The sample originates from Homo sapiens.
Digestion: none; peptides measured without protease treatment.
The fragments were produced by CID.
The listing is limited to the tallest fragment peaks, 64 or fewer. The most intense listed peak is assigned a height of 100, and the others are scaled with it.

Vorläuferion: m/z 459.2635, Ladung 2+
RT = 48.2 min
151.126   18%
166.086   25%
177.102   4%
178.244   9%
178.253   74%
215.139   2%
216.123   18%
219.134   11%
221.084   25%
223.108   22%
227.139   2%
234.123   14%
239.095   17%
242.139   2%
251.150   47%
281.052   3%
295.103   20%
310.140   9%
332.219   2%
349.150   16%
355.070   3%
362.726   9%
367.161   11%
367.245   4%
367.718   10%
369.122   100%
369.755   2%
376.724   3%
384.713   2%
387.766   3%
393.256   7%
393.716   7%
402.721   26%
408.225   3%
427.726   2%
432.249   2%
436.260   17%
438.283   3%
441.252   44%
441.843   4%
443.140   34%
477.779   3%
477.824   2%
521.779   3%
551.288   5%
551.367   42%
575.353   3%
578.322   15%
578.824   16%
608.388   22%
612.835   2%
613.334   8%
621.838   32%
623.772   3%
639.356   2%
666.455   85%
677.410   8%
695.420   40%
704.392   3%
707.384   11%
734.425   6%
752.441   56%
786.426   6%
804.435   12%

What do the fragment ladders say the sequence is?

Precursor record: m/z 459.2635 | charge 2+ | neutral mass 916.512 Da.

y series, read from the C-terminus, starting from water plus a proton (19.018):
y1 166.086: +147.068 = F
y2 223.108: +57.022 = G
y3 310.140: +87.032 = S
y4 367.161: +57.021 = G
y6 551.288: +184.127 = a gap, perhaps A + L/I
y7 707.384: +156.096 = R
y8 804.435: +97.051 = P
The last y ion falls 113.08 short of MH+, which corresponds to L/I

The b series goes from the N-terminus, and its starting value is a proton (1.007):
b ion 367.245: +366.238 = a gap that this step does not resolve
b ion 438.283: +71.038 = A
b ion 551.367: +113.084 = L/I
b ion 608.388: +57.021 = G
b ion 695.420: +87.032 = S
b ion 752.441: +57.021 = G
MH+ minus water minus the last b ion: 147.07 = F

Matched to LPRALGSGF, 916.513 Da calc. The masses do not tell L from I, so that choice is not read from the ladders.

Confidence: firm
Ion assignments: y1 = 166.086, y2 = 223.108, y3 = 310.140, y4 = 367.161, y6 = 551.288, y7 = 707.384, y8 = 804.435, y8²⁺ = 402.721, b3 = 367.245, b4 = 438.283, b5 = 551.367, b6 = 608.388, b7 = 695.420, b8 = 752.441, b8²⁺ = 376.724, y4-H2O = 349.150, y8-H2O = 786.426, y8-H2O²⁺ = 393.716, b7-H2O = 677.410, b8-H2O = 734.425, b8-H2O²⁺ = 367.718